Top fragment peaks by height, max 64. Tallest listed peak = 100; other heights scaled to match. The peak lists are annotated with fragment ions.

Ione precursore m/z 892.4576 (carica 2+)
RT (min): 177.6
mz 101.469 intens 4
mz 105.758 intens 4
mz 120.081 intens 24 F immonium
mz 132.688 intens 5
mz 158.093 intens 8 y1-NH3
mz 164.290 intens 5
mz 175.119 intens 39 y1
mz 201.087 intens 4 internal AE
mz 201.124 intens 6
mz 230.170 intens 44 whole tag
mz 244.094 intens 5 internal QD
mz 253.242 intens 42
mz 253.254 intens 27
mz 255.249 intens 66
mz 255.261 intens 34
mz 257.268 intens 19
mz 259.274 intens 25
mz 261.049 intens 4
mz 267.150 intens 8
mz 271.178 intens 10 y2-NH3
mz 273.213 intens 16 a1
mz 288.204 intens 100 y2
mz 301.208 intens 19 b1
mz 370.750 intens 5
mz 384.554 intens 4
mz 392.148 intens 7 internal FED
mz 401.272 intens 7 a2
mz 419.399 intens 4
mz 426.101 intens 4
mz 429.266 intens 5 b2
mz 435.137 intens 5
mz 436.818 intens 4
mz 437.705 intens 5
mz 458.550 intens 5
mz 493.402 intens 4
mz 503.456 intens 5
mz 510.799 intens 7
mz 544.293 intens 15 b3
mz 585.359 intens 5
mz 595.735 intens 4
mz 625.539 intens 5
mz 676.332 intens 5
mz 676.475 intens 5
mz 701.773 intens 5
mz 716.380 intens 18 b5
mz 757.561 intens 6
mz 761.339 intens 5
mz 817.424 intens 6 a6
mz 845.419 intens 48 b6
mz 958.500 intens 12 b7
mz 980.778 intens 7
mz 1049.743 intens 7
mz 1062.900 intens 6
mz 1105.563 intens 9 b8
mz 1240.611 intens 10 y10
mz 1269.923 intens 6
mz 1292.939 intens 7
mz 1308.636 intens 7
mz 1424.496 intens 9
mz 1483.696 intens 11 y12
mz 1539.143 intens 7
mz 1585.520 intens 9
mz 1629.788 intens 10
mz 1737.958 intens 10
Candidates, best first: {"[TMT6plex]-AQDTAELFFEDIR": "almost certain"}
Error: +0.9 ppm | Matched intensity: 49% | Cleavages seen: 9 of 12 | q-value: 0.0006 | Protein match: Long-chain-acyl-CoA dehydrogenase (MGAL_10B011038, A0A8B6FHR5) | Protein's organism: Mytilus galloprovincialis

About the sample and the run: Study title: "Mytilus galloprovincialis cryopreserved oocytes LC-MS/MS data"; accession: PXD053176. Sample organism: Mytilus galloprovincialis. Recorded for this sample: material: oocytes; multiplexed conditions: seawater control, DMSO 1.5 M, ethylene glycol 1.5 M, each cryoprotectant with flash freezing or monitored slow freezing; fraction: 2. Cleavage enzyme: trypsin. Run on LTQ Orbitrap Elite.